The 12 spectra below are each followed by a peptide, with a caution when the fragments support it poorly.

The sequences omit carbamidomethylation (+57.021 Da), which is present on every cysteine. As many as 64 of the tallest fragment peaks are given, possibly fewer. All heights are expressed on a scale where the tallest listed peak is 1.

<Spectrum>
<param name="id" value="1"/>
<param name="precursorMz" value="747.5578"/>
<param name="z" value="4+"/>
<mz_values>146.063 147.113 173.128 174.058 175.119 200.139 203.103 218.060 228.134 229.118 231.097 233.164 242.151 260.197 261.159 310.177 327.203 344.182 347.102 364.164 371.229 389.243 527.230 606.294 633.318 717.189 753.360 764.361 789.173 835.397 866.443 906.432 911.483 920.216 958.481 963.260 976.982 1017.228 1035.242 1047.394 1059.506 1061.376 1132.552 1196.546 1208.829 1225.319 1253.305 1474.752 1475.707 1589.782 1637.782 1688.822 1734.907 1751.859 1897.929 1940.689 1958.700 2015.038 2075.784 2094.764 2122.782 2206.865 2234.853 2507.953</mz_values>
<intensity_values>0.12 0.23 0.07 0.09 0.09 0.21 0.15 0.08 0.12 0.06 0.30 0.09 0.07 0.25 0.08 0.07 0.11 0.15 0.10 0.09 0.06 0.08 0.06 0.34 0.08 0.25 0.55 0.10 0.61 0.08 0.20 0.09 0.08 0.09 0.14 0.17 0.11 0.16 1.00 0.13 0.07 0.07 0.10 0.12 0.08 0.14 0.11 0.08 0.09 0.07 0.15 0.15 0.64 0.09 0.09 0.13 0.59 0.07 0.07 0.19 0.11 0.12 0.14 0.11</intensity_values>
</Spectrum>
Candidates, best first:
1. MEDS[Phospho]MDMDMSPLRPQNYLFGCELK | 0.85
2. none of these | 0.15
Elemental formula: C122H192N31O44PS5
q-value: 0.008
Ion assignments:
147.113,y1
218.060,internal-GC
233.164,internal-LF-CO
260.197,y2
261.159,internal-LF
347.102,internal-GCE
371.229,y3-H2O
389.243,y3
606.294,y5
753.360,y6
789.173,b6
866.443,y7
911.483,y15++
920.216,b7
976.982,y16++
1017.228,b8-H2O
1035.242,b8
1061.376,b17++
1225.319,a10
1253.305,b10
1734.907,y14
1940.689,b16-H2O
1958.700,b16
2206.865,a18
2234.853,b18

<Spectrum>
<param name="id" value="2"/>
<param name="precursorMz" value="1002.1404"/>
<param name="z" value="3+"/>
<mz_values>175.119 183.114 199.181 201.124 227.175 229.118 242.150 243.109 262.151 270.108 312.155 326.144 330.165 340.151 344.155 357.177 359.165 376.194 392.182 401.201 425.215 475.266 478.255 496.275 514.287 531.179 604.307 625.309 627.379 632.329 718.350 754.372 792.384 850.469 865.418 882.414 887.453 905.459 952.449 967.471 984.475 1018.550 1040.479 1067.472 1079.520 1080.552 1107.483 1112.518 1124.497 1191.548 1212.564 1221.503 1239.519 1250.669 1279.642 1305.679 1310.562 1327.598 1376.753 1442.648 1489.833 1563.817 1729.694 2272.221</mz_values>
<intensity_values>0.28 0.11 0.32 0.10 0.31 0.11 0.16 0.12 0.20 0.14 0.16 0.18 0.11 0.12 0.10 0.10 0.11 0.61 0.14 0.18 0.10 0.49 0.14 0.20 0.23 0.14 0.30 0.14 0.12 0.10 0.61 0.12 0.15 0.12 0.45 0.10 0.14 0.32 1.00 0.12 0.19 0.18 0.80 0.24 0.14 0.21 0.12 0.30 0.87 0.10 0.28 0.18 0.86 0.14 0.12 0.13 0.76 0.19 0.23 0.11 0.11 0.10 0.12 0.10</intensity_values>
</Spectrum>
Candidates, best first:
1. LLASEIYDILQSSNM[Oxidation]ADGDSFNEVNSR | 0.90
Elemental formula: C126H198N34O49S
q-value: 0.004
Ion assignments:
175.119,y1
199.181,a2
201.124,internal-DI-CO
227.175,b2
229.118,internal-DI
242.150,internal-LQ
262.151,y2
312.155,internal-SEI-H2O
330.165,internal-SEI
359.165,y3-NH3
376.194,y3
392.182,internal-IYD
401.201,internal-LASE
475.266,y4
496.275,b5-H2O
514.287,b5
604.307,y5
627.379,b6
718.350,y6
865.418,y7
887.453,b8-H2O
905.459,b8
952.449,y8
1018.550,b9
1067.472,y9
1107.483,y10-NH3
1124.497,y10
1221.503,y11-H2O
1239.519,y11
1310.562,y12

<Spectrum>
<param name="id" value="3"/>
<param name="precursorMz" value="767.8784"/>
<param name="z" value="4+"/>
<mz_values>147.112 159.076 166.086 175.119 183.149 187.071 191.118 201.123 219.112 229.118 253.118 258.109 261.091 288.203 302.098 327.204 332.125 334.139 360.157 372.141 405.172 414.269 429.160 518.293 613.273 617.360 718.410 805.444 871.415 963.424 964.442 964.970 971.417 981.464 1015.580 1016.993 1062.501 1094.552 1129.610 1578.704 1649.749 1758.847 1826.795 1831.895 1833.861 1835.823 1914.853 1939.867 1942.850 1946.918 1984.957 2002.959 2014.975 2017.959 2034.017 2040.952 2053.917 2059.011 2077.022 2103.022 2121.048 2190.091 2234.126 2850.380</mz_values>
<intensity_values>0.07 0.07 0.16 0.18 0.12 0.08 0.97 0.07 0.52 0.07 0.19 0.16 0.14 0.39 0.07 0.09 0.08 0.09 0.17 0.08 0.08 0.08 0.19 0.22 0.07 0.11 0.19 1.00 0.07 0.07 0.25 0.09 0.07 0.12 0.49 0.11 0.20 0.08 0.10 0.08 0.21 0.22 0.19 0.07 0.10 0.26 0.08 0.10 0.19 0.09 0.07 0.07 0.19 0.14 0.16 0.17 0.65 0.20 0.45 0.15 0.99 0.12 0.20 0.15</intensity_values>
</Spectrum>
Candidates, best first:
1. AFADAMEVIPSTLAENAGLNPISTVTELR with a calcium ion in place of two protons (+37.947 Da); the site is not settled | 0.40
2. none of these | 0.60
Ion assignments:
159.076,internal-AD-CO
175.119,y1
187.071,internal-AD
191.118,a2
201.123,internal-IS
219.112,b2
229.118,internal-EV
258.109,internal-ADA
261.091,internal-ME
288.203,y2
332.125,internal-AME
334.139,internal-FAD
360.157,internal-MEV
405.172,b4
518.293,y4
617.360,y5
718.410,y6
805.444,y7
1015.580,y9
1129.610,y10
1826.795,b18
1939.867,b19
2053.917,b20
2103.022,y20-H2O
2121.048,y20
2234.126,y21
2850.380,y27

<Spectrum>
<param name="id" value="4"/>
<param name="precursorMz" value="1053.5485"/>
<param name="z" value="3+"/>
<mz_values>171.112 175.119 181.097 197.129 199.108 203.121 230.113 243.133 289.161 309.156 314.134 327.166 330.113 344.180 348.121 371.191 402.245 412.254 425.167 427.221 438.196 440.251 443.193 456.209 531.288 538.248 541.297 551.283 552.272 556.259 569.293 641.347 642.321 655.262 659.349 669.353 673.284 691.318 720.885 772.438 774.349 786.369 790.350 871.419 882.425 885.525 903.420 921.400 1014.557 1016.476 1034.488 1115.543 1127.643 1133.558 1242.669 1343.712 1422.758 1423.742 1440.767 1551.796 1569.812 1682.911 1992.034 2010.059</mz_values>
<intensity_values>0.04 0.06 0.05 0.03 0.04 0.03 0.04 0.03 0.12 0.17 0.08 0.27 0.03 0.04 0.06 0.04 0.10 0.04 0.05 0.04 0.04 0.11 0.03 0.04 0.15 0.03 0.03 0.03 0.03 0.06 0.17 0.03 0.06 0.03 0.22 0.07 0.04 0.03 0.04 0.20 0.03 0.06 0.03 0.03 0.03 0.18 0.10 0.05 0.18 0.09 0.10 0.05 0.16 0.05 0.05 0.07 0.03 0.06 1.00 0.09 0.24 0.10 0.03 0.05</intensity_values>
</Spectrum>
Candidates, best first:
1. VMSEMLTELVP[Oxidation]TQIEPTDLELLQELNR via the M+1 peak | 0.99
Elemental formula: C136H229N33O48S2
Ion assignments:
171.112,internal-PT-CO
175.119,y1
181.097,internal-PT-H2O
199.108,internal-PT
203.121,a2
230.113,internal-TQ
243.133,internal-EL
289.161,y2
314.134,internal-PTD
330.113,internal-MSE-H2O
344.180,internal-LTE
348.121,internal-MSE
371.191,internal-QIE
402.245,y3
427.221,internal-PTDL
531.288,y4
556.259,internal-PTDLE
642.321,y5-NH3
659.349,y5
691.318,b6
720.885,y12++
772.438,y6
774.349,b7-H2O
885.525,y7
921.400,b8
1014.557,y8
1016.476,b9-H2O
1034.488,b9
1115.543,b10-H2O
1127.643,y9
1133.558,b10
1242.669,y10
1343.712,y11
1422.758,y12-H2O
1423.742,y12-NH3
1440.767,y12
1551.796,y13-H2O
1569.812,y13
1682.911,y14

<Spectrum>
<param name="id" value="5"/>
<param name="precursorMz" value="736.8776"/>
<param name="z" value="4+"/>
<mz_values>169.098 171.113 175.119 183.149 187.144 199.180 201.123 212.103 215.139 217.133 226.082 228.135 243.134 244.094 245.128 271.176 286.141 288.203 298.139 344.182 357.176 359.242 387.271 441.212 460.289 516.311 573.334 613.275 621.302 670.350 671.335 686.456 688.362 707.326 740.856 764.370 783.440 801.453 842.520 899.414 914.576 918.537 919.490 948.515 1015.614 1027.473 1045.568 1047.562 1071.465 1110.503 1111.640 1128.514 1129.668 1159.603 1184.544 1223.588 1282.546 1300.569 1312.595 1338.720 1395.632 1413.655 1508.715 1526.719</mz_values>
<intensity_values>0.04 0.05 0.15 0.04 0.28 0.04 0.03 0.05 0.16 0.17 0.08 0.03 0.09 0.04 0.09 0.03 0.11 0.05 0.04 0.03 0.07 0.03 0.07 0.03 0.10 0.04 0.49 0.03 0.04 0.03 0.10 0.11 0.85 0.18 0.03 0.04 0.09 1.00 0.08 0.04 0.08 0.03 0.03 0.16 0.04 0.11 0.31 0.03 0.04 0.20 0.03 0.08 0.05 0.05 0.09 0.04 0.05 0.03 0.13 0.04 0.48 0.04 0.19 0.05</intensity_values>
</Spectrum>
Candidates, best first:
1. LGDPAEYAHM[Oxidation]VQTIIENPFLN[Deamidated]GEVIR via the M+1 peak | 0.90
Elemental formula: C131H203N33O42S
Ion assignments:
169.098,internal-PA
171.113,b2
175.119,y1
187.144,internal-TI-CO
212.103,internal-NP
215.139,internal-TI
217.133,internal-PF-CO
226.082,internal-EN-H2O
228.135,internal-VQ
243.134,internal-IE
244.094,internal-EN
245.128,internal-PF
271.176,y2-NH3
286.141,b3
288.203,y2
298.139,internal-PAE
357.176,internal-IEN
387.271,y3
516.311,y4
573.334,y5
670.350,y6-H2O
671.335,y6-NH3
688.362,y6
783.440,y7-H2O
801.453,y7
948.515,y8
1045.568,y9
1159.603,y10

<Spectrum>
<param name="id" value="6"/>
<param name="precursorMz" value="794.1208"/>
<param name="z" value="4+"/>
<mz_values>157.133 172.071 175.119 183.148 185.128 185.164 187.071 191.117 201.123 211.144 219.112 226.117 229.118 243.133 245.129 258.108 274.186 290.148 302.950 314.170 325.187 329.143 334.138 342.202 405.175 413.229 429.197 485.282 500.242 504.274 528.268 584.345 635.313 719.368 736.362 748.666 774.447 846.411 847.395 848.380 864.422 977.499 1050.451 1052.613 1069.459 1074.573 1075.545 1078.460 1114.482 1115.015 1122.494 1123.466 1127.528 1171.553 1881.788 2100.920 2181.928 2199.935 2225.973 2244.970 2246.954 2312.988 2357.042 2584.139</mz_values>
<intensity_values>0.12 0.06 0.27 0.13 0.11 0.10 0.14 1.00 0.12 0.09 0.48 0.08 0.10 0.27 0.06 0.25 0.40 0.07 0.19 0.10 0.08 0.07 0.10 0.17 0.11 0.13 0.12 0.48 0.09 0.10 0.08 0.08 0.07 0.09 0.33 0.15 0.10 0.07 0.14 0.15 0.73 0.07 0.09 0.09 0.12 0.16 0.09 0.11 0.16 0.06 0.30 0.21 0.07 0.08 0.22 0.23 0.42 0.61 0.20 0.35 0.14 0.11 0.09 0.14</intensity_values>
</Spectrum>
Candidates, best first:
1. AFADALEVIPMALSENSGMNPIQTMTEVR with a calcium ion in place of two protons (+37.947 Da); the site is not settled | 0.40
2. none of these | 0.60
Ion assignments:
175.119,y1
191.117,a2
219.112,b2
258.108,internal-ADA
274.186,y2
290.148,b3
314.170,internal-ALE
325.187,internal-NPI
334.138,internal-FAD
342.202,internal-LEV
405.175,b4
429.197,internal-DALE
504.274,y4
635.313,y5
736.362,y6
846.411,y7-H2O
847.395,y7-NH3
864.422,y7
977.499,y8
1074.573,y9
1122.494,y20++
1171.553,y10-NH3
2225.973,y20-H2O
2357.042,y21

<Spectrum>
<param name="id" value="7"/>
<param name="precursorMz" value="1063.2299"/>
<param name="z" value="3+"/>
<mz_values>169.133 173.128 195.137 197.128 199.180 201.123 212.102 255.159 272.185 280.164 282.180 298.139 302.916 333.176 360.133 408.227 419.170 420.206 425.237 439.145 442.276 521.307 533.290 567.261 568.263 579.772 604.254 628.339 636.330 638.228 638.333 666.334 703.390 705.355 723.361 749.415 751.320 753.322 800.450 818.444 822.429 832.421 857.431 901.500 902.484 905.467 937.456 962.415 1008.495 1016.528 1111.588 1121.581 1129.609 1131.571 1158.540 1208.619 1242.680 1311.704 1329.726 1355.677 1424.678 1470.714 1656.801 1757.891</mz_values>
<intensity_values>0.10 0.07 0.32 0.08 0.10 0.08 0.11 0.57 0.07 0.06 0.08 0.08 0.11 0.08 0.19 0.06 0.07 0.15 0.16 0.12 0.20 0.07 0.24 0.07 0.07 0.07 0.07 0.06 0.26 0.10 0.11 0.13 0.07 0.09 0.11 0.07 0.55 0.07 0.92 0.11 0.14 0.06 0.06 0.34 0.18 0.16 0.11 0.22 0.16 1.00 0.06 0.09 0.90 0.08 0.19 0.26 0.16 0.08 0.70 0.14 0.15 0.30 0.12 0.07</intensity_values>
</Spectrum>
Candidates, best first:
1. FMCAQLPNQVLESISIIDTPGILSGAKQR via the M+1 peak | 0.45
2. none of these | 0.55
Ion assignments:
280.164,y5++
439.145,b3
628.339,y6-H2O
638.228,b5
751.320,b6
962.415,b8
1242.680,y12

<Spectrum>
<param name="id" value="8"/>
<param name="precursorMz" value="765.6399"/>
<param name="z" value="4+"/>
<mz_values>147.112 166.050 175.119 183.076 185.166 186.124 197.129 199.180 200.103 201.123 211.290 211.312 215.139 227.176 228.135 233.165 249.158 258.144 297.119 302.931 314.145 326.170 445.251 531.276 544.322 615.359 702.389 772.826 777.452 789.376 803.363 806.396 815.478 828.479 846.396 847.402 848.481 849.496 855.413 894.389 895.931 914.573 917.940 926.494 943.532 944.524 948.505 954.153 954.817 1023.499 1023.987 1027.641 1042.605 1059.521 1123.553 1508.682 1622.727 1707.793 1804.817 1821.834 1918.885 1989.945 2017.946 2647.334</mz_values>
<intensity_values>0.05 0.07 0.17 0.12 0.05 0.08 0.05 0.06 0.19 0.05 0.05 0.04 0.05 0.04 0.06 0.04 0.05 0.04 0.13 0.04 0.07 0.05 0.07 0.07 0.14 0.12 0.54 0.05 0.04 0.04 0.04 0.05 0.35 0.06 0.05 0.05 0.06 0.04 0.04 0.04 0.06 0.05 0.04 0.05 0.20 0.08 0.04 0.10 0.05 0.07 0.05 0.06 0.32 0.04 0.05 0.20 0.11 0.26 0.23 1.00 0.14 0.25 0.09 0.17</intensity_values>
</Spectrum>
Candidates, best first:
1. AQNVTLEAILQNATSDNPVVQLSAVQAAR + a calcium ion in place of two protons (+37.947 Da) (site open) | 0.90
Ion assignments:
175.119,y1
183.076,b2-NH3
197.129,internal-PV
199.180,internal-IL-CO
200.103,b2
201.123,internal-VT
215.139,internal-TL
227.176,internal-IL
228.135,internal-VQ
258.144,internal-SAV
297.119,b3-NH3
314.145,b3
445.251,y4
544.322,y5
615.359,y6
702.389,y7
815.478,y8
847.402,y16++
926.494,y9-NH3
943.532,y9
1042.605,y10
1707.793,b16
1804.817,b17-NH3
1821.834,b17
1918.885,b18
1989.945,y19-NH3
2017.946,b19
2647.334,y25

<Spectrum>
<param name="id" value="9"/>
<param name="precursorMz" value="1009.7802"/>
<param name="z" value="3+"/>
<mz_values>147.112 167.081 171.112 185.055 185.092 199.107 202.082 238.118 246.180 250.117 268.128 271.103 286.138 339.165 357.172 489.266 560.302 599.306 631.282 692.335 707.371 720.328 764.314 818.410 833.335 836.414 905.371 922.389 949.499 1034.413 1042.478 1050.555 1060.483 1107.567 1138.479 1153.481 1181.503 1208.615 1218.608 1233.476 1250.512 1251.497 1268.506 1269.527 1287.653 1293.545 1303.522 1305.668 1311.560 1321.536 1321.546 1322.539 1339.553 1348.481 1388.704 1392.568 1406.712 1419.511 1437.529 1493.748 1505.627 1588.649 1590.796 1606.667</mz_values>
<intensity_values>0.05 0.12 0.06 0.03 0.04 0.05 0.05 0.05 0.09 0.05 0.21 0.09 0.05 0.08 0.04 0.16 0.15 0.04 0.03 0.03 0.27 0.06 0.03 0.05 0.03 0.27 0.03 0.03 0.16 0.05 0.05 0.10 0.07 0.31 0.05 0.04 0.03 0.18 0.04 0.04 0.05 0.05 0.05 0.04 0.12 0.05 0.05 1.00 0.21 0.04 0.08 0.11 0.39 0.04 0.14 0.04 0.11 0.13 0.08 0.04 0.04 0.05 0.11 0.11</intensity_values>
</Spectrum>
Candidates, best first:
1. SNS[Phospho]FSDEREFSAPSTPTGTLEFAGGEVK | 0.55
2. SNSFS[Phospho]DEREFSAPSTPTGTLEFAGGEVK | 0.35
These differ only in where the modification sits.
Ion assignments (best match):
147.112,y1
167.081,internal-PS-H2O
171.112,internal-TP-CO
185.055,b2-NH3
185.092,internal-PS
199.107,internal-TP
202.082,b2
246.180,y2
268.128,internal-PST-H2O
271.103,b3-H3PO4
286.138,internal-PST
489.266,y5
560.302,y6
599.306,internal-PTGTLE
707.371,y7
818.410,y8-H2O
836.414,y8
905.371,b8-H3PO4
949.499,y9
1034.413,b9-H3PO4
1050.555,y10
1107.567,y11
1208.615,y12
1268.506,b11-H3PO4
1287.653,y13-H2O
1305.668,y13
1339.553,b12-H3PO4
1348.481,b11-H2O
1388.704,y14-H2O
1406.712,y14
1419.511,b12-H2O
1437.529,b12
1493.748,y15
1590.796,y16

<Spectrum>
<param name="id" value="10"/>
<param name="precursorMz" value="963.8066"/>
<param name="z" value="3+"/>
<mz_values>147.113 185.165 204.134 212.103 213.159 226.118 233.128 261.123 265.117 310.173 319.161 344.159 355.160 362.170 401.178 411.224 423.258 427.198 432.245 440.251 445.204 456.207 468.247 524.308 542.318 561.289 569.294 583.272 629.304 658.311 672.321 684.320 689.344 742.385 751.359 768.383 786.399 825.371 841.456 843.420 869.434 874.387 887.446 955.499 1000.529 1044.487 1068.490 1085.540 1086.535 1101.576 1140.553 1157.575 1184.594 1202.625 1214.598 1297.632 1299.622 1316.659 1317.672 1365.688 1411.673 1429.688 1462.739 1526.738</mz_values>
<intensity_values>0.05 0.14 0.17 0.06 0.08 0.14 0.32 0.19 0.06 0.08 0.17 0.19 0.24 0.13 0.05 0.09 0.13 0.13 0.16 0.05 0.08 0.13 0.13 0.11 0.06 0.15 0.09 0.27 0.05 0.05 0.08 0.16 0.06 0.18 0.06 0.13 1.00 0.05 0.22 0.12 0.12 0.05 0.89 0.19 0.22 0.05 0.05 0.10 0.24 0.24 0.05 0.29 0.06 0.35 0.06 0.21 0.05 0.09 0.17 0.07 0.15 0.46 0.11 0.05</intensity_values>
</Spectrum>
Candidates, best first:
1. IVQTYHVNMAGTNP[Oxidation]YTTITPQ[Ammonia-loss]EINGK | 0.40
2. none of these | 0.60
Ion assignments:
147.113,y1
185.165,a2
204.134,y2
213.159,b2
742.385,b6
751.359,y7-NH3
768.383,y7
841.456,b7
869.434,y8
955.499,b8
1086.535,b9
1140.553,b10-NH3
1157.575,b10
1214.598,b11
1297.632,b12-H2O
1411.673,b13-H2O
1429.688,b13

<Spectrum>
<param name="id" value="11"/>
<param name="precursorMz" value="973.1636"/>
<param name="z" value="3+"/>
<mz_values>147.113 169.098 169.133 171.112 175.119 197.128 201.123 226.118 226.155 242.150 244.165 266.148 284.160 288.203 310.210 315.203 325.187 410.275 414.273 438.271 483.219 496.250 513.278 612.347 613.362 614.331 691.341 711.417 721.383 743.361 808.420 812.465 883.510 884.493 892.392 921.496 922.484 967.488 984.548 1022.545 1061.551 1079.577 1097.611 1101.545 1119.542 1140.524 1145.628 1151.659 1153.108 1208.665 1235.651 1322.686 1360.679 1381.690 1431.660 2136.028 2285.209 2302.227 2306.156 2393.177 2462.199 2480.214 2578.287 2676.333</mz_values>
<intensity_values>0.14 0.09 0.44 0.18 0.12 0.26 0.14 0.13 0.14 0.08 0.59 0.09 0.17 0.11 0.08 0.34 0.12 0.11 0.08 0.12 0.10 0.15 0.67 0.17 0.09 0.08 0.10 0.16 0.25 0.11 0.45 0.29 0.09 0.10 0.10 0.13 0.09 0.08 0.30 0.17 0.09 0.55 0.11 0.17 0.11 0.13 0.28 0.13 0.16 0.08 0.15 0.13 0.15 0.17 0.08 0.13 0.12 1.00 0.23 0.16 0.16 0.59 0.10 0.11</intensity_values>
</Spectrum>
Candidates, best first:
1. LGAPVSSGLSDLFDLTSGVGTLSGSYVAPK with a sodium ion in place of a proton (+21.982 Da) (unlocalised) | 0.90
Ion assignments:
147.113,y1
169.098,internal-AP
169.133,internal-PV-CO
171.112,b2
197.128,internal-PV
201.123,internal-LS
226.118,internal-GAP
226.155,y2-H2O
242.150,b3
244.165,y2
266.148,internal-PVS-H2O
284.160,internal-PVS
315.203,y3
325.187,internal-GAPV
410.275,a5
414.273,y4
438.271,b5
721.383,y7
808.420,y8
921.496,y9
967.488,precursor-NH3+++
1022.545,y10
1061.551,y11-H2O
1079.577,y11
1101.545,b12-H2O
1235.651,y13
1322.686,y14
2136.028,y21
2306.156,y23
2393.177,y24
2462.199,y25-H2O
2480.214,y25
2676.333,y27

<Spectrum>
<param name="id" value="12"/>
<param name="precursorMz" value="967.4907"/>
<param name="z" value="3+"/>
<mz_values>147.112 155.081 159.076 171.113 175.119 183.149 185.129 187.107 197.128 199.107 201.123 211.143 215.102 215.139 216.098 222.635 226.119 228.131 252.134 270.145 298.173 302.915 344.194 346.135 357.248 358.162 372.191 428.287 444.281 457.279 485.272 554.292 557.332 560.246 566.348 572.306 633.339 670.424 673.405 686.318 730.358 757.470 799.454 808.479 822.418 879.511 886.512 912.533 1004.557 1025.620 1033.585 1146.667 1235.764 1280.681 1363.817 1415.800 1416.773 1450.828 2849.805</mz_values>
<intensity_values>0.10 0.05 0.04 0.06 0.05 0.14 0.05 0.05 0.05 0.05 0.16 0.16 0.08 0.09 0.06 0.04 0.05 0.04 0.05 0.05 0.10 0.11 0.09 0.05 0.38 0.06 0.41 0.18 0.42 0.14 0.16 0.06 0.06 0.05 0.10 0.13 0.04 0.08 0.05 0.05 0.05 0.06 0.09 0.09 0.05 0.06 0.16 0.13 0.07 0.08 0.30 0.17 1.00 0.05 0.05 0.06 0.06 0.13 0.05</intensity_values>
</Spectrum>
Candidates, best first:
1. VDVSDSM[Oxidation]SALNFDSPTALFESLISPIK via the M+1 peak | 0.85
2. VDVSDSM[Oxidation]SALN[Deamidated]FDSPTALFESLISPIK | 0.05
The extra dalton could be deamidation or an isotope peak.
Elemental formula: C128H203N29O45S
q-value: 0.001
Ion assignments (best match):
147.112,y1
187.107,a2
215.102,b2
252.134,internal-PTA-H2O
270.145,internal-PTA
298.173,internal-ISP
357.248,y3
444.281,y4
757.470,y7
886.512,y8
1033.585,y9
1146.667,y10
1415.800,y13

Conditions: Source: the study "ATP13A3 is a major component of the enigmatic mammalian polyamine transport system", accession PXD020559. The sample was sourced from Cricetulus griseus. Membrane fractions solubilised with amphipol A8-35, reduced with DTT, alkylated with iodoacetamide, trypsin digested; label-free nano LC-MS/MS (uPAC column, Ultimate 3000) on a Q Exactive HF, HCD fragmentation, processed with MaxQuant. Digestion enzyme: trypsin. Mass spectrometer: Q Exactive HF. Multiply charged fragments may be listed at their singly charged m/z, since the data were charge-deconvoluted.